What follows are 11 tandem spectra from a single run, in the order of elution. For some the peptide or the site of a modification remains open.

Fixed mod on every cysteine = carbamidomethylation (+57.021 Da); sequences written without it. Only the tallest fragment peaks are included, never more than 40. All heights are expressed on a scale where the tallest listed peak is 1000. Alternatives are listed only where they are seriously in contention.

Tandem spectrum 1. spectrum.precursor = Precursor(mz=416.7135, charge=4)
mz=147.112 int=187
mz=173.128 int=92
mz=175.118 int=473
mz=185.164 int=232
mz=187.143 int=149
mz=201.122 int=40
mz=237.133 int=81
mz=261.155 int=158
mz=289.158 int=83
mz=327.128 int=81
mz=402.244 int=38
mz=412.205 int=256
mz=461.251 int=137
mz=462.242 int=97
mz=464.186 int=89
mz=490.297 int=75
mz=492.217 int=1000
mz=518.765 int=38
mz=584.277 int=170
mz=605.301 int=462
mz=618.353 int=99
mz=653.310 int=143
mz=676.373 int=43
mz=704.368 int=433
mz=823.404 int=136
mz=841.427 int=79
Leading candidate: GRYDIVHPNDHVNK
Confidence: high
Alternatives: n/a
Elemental formula: C72H110N24O22; Precursor error: +1.3 ppm; Measured neutral mass: 1662.825 Da
Assignments:
mz,ion
147.112,y1+
261.155,y2+
823.404,y7+
412.205,y7++
492.217,b4+
605.301,b5+
704.368,b6+
841.427,b7+
584.277,b10++
676.373,a6+
237.133,VH internal
327.128,PND internal
464.186,HPND internal

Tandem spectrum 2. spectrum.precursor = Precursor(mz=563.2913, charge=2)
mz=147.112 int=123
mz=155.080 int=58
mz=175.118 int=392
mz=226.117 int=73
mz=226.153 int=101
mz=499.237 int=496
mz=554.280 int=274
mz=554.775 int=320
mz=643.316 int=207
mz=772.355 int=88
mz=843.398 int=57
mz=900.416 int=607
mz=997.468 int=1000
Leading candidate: KPGAEYFASR
Confidence: fairly high
Alternatives: n/a
Elemental formula: C51H76N14O15; Precursor error: +5.8 ppm; Measured neutral mass: 1124.568 Da
Assignments:
mz,ion
175.118,y1+
643.316,y5+
772.355,y6+
843.398,y7+
900.416,y8+
997.468,y9+
499.237,y9++
226.153,b2+
554.280,precursor-H2O++
554.775,precursor-NH3++
155.080,PG internal
226.117,PGA internal

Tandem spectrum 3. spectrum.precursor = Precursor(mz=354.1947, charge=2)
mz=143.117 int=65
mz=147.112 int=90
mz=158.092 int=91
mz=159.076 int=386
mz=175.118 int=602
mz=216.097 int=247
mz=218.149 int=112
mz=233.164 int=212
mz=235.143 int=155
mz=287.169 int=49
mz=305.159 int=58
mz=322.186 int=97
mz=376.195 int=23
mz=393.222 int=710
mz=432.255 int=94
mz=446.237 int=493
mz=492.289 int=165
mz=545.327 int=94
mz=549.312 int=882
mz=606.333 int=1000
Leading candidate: TGGVAFR
Confidence: high
Alternatives: n/a
Elemental formula: C31H50N10O9; Precursor error: -1.9 ppm; Measured neutral mass: 706.375 Da
Assignments:
mz,ion
175.118,y1+
322.186,y2+
393.222,y3+
492.289,y4+
549.312,y5+
606.333,y6+
159.076,b2+
216.097,b3+
158.092,y1-NH3+
305.159,y2-NH3+
376.195,y3-NH3+

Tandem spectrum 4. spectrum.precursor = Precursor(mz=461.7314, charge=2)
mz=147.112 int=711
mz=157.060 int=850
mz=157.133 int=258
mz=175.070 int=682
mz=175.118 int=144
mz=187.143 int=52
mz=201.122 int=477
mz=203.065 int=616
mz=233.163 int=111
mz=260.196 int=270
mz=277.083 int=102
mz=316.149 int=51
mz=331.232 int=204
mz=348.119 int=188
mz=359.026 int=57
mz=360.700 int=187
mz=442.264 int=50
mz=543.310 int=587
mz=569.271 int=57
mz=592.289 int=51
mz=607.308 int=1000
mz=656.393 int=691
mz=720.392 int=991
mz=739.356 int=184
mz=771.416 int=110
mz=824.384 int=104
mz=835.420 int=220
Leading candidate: SDLM(+15.99)EALK
Confidence: fairly high
Alternatives: n/a
Elemental formula: C38H67N9O15S; Precursor error: +0.6 ppm; Measured neutral mass: 921.448 Da
Assignments:
mz,ion
147.112,y1+
260.196,y2+
331.232,y3+
607.308,y5+
720.392,y6+
360.700,y6++
835.420,y7+
203.065,b2+
316.149,b3+
442.264,y4-H2O+
543.310,y5-CH4SO+
656.393,y6-CH4SO+
771.416,y7-CH4SO+
175.070,a2+
277.083,M(+15.99)E internal
348.119,M(+15.99)EA internal

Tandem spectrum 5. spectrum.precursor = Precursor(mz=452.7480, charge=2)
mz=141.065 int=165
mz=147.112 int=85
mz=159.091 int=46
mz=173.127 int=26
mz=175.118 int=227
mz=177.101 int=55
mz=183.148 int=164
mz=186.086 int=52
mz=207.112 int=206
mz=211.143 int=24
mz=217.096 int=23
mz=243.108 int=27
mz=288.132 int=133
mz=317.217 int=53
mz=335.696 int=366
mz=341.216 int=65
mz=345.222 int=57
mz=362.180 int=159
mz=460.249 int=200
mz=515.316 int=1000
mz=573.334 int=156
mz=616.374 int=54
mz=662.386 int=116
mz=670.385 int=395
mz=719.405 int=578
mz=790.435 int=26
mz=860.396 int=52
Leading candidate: GGAGFPTGLK
Confidence: fairly high
Alternatives: n/a
Elemental formula: C41H65N11O12; Precursor error: +0.0 ppm; Measured neutral mass: 903.481 Da
Assignments:
mz,ion
147.112,y1+
317.217,y3+
515.316,y5+
662.386,y6+
719.405,y7+
790.435,y8+
186.086,b3+
243.108,b4+

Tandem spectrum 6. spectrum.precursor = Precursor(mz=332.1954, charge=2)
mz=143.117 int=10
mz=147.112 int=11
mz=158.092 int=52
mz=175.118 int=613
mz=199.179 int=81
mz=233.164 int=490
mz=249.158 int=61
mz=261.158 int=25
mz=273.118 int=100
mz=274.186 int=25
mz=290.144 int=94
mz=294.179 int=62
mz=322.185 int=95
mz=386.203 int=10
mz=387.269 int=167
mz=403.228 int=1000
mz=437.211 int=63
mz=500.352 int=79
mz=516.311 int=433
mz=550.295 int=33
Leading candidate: IFAAGGK
Confidence: very low
Alternatives: LFAAGGK (very low)
I/L variants: identical fragment masses.
Measured neutral mass: 662.376 Da
Assignments, assuming the first:
mz,ion
147.112,y1+
550.295,y6+
261.158,b2+
403.228,b4+
386.203,y5-NH3+
233.164,a2+

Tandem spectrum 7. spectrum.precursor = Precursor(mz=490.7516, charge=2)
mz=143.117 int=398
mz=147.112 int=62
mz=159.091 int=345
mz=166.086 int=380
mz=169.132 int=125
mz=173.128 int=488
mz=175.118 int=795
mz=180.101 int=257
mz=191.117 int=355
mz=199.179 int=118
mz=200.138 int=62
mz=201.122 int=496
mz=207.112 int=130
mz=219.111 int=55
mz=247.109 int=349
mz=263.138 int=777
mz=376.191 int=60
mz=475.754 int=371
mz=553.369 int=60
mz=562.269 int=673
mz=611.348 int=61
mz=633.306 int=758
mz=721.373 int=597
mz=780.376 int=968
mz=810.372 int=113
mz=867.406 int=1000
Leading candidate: ISFAWNSR
Confidence: high
Alternatives: n/a
Elemental formula: C45H65N13O12; Precursor error: +1.1 ppm; Measured neutral mass: 979.489 Da
Assignments:
mz,ion
175.118,y1+
376.191,y3+
562.269,y4+
633.306,y5+
780.376,y6+
867.406,y7+
201.122,b2+
173.128,a2+
191.117,FA-CO internal
219.111,FA internal
159.091,imm W

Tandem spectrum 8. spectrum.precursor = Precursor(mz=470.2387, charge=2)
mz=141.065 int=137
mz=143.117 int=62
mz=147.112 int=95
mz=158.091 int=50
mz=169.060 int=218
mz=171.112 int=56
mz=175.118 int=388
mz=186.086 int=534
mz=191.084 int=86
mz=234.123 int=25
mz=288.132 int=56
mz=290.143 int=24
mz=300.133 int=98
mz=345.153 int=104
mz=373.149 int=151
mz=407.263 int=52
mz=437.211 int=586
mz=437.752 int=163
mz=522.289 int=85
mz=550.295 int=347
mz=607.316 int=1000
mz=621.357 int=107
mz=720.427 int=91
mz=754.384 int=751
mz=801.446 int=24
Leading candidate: QGFGLFDR
Confidence: fairly high
Alternatives: n/a
Elemental formula: C43H62N12O12; Precursor error: +1.9 ppm; Measured neutral mass: 938.463 Da
Assignments:
mz,ion
175.118,y1+
290.143,y2+
437.211,y3+
550.295,y4+
607.316,y5+
754.384,y6+
186.086,b2+
169.060,b2-NH3+
373.149,b4-NH3+
158.091,a2+
143.117,GL-CO internal
171.112,GL internal

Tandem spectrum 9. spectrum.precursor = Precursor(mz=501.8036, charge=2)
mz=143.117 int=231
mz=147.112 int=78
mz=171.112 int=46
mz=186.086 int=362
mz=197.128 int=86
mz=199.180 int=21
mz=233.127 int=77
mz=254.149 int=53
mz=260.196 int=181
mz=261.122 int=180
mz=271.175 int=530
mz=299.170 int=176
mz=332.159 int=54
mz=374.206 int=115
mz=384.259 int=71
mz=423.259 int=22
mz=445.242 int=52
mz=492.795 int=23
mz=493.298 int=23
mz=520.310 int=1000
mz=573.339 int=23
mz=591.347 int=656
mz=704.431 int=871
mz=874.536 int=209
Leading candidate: ANLLAIM(+15.99)LK
Confidence: fairly high
Alternatives: n/a
Elemental formula: C45H83N11O12S; Precursor error: -1.7 ppm; Measured neutral mass: 1001.593 Da
Assignments:
mz,ion
147.112,y1+
260.196,y2+
520.310,y4+
591.347,y5+
704.431,y6+
186.086,b2+
299.170,b3+
271.175,a3+
492.795,precursor-H2O++
332.159,AIM(+15.99) internal
493.298,precursor-H2O++ isotope

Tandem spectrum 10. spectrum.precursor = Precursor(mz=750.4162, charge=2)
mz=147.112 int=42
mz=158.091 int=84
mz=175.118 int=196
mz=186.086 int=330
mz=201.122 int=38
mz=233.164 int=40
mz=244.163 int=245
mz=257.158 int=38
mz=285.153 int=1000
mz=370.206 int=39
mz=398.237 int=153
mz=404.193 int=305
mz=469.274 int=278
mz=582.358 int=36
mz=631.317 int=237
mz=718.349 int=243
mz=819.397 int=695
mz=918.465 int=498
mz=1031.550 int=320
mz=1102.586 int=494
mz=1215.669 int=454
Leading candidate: no reliable match
Measured neutral mass: 1498.818 Da

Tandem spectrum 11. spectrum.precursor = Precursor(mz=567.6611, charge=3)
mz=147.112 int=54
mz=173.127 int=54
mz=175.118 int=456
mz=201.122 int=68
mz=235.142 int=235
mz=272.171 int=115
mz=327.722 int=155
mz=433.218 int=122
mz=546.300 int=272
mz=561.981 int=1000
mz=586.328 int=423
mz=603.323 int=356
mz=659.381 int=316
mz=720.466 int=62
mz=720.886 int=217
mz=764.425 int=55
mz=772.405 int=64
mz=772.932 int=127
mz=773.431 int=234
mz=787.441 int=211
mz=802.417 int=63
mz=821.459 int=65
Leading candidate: RFEILQMELLRPR
Confidence: fairly high
Alternatives: n/a
Elemental formula: C76H129N23O19S; Precursor error: +3.5 ppm; Measured neutral mass: 1699.961 Da
Assignments:
mz,ion
175.118,y1+
272.171,y2+
327.722,y5++
772.932,y12++
433.218,b3+
546.300,b4+
659.381,b5+
787.441,b6+
764.425,y12-NH3++
561.981,precursor-NH3+++
773.431,y12++ isotope

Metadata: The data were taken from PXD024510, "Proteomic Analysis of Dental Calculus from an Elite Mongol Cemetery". Dental calculus demineralised and proteins extracted by SP3 modified for calculus, trypsin digestion; nanoLC on C18 HSS T3 column, Q Exactive or Q Exactive HF, data-dependent top-12 HCD. Sample details: organism: Homo sapiens; material: dental calculus (archaeological); extract: SP3 protein extraction, trypsin digest. Protein cleavage by trypsin.